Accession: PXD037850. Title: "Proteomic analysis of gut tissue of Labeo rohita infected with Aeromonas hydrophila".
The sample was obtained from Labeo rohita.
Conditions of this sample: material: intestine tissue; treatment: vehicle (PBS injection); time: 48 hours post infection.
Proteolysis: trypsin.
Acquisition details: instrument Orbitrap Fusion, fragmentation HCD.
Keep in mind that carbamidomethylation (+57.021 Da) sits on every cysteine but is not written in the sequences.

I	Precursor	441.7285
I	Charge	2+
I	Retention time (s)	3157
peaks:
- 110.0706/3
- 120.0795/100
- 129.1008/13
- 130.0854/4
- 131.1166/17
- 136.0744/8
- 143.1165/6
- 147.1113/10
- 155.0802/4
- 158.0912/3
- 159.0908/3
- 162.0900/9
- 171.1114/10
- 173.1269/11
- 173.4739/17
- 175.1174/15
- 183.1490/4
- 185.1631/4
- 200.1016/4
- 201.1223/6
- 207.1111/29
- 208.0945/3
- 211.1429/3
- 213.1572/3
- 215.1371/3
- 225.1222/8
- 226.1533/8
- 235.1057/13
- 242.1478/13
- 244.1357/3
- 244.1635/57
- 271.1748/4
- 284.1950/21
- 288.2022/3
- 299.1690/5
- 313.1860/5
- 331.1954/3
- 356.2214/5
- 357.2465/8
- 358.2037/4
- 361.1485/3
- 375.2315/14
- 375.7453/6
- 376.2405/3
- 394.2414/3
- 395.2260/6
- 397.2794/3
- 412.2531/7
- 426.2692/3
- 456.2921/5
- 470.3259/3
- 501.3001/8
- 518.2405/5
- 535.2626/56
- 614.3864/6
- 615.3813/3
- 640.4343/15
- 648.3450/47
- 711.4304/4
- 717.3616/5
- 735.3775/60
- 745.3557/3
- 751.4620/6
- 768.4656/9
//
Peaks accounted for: {"y1 +R": 175.1174, "y2 +I": 288.2022, "y3 +S": 375.2315, "y4 +C": 535.2626, "y5 +I": 648.3450, "y6 +S": 735.3775, "b2 +FS": 235.1057, "y1-NH3": 158.0912, "y2-NH3": 271.1748, "y3-NH3": 358.2037, "y4-NH3": 518.2405, "y6-H2O": 717.3616, "a2": 207.1111, "internal-SI-CO": 173.1269, "internal-SI": 201.1223, "internal-SIC": 361.1485, "immonium F": 120.0795}
Likeliest peptide: FSICSIR
Confidence in the match: 0.99
Other contenders: -
PTMs: only the fixed ones
Calculated monoisotopic mass: 881.4429 Da
Explained intensity: 51%
Bond coverage: 6 of 6
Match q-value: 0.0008
Protein: Disintegrin and metalloproteinase domain-containing protein 10 (ROHU_034145, A0A498LCA1)
Species: Labeo rohita
Residues whose order the peaks leave open: none